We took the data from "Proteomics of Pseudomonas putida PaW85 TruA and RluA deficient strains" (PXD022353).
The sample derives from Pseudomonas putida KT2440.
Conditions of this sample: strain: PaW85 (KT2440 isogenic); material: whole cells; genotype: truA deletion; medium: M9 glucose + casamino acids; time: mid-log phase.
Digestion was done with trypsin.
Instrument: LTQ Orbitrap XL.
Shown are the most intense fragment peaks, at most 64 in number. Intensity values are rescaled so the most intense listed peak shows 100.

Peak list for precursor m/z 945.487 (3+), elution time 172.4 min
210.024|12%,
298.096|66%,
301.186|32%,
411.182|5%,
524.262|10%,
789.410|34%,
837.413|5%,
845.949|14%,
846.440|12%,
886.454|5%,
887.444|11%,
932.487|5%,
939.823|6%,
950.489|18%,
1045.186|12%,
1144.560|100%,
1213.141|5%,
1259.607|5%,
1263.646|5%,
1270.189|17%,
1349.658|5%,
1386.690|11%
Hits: {"HC[+57.0215]IIGANALIAEGKEIPDGSLVMGSPGK": 0.90}
PTMs: carbamidomethylation on C2
Chemical formula: C122H204N34O39S2
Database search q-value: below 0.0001
Protein's organism: Pseudomonas putida
Interpreted peaks: 301.19: y_3; 932.49: y_10; 1144.56: y_12; 1386.69: y_14; 886.45: y_18++; 298.10: b_2; 411.18: b_3; 524.26: b_4; 837.41: b_8; 950.49: b_9; 1263.65: b_12; 789.41: b_15++; 845.95: b_16++; 939.82: parent-NH3+++